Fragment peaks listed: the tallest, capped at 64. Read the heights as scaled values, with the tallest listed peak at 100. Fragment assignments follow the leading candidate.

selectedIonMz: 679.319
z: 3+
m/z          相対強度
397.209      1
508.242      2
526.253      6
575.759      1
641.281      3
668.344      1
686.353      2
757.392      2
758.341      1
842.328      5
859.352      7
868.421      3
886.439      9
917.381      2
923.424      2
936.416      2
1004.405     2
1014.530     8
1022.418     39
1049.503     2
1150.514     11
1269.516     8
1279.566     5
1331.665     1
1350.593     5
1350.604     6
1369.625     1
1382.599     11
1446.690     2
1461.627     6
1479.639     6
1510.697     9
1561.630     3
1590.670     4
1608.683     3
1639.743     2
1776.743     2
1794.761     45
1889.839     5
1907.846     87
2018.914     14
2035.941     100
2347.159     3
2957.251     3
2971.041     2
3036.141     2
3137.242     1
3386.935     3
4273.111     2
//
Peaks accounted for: 397.209 y3 +YSK, 526.253 y4 +E, 641.281 y5 +D, 859.352 y6 +W[Dioxidation], 1022.418 y7 +Y, 1150.514 y8 +K, 575.759 y8++, 1279.566 y9 +E, 1350.593 y10 +A, 1479.639 y11 +E, 1608.683 y12 +E, 1794.761 y13 +W, 1907.846 y14 +L, 686.353 b5, 757.392 b6 +A, 886.439 b7 +E, 1014.530 b8 +K, 1510.697 b11 +YW[Dioxidation]D, 1639.743 b12 +E, 1889.839 b14 +YS, 508.242 y4-H2O, 842.328 y6-NH3, 1004.405 y7-H2O, 1461.627 y11-H2O, 1590.670 y12-H2O, 1776.743 y13-H2O, 668.344 b5-H2O, 868.421 b7-H2O, 936.416 b14-H2O++, 2035.941 precursor
Shortlist:
- KLWEEAEKYW[Dioxidation]DEYSK: 90%
PTMs: dioxidation on W10
Elemental formula: C94H130N20O31
Calculated monoisotopic mass: 2034.9211 Da
Species: Clostridioides difficile
Residues the ladder does not order: Y13-S14

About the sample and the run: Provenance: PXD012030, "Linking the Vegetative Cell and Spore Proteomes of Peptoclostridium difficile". Sample organism: Clostridioides difficile 630. Conditions of this sample: strain: 630; method: 15N metabolic labelling; ZIC-HILIC fractionation; nanoLC FT-ICR MS/MS. The protease here was trypsin.